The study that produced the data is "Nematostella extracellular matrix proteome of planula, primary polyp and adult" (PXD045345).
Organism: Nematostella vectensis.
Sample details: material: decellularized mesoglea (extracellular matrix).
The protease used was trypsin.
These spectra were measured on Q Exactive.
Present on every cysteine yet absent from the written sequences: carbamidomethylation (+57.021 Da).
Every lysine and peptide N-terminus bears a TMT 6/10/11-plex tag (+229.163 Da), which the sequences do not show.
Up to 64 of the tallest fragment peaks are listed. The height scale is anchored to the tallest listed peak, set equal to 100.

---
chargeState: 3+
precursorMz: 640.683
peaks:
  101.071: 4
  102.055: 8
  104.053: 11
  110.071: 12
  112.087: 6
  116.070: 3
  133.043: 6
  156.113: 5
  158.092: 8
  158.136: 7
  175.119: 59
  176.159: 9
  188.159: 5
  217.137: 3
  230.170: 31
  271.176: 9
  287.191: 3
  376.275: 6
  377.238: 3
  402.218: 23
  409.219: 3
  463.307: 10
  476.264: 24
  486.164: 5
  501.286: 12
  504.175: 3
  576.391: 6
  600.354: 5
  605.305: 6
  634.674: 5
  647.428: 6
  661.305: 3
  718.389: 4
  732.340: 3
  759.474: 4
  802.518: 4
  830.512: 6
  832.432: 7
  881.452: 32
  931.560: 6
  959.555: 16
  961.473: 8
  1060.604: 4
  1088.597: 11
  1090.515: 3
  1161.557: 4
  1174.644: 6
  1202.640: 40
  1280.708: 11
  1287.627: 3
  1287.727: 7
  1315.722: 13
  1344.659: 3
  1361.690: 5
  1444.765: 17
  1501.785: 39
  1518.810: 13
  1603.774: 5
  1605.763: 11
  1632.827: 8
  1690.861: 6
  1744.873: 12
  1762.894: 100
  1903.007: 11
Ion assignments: 102.055 is imm. E, 104.053 is imm. M, 112.087 is imm. R-NH3, 158.092 is y1-NH3, 175.119 is y1, 230.170 is whole tag, 271.176 is y2-NH3, 287.191 is b1, 402.218 is b2, 476.264 is y4, 605.305 is y5, 634.674 is parent-H2O+++, 718.389 is y6, 759.474 is b3, 802.518 is a4, 830.512 is b4, 832.432 is y7, 931.560 is a5, 959.555 is b5, 961.473 is y8, 1060.604 is a6, 1088.597 is b6, 1090.515 is y9, 1161.557 is y10, 1174.644 is a7, 1202.640 is b7, 1287.727 is a8, 1315.722 is b8, 1444.765 is b9, 1501.785 is b10, 1518.810 is y11, 1632.827 is b11
Plausible peptides:
1. GDKAEENIEGMIR (prob. 0.99)
Modified residues: only the fixed ones; Calculated mass: 1919.0188 Da; Matched intensity: 57%; Source protein: Uncharacterized protein (NEMVEDRAFT_v1g63023, A7RM94); Protein positions: 32-44; Neutral mass: 1919.027 Da; Order taken from the database: none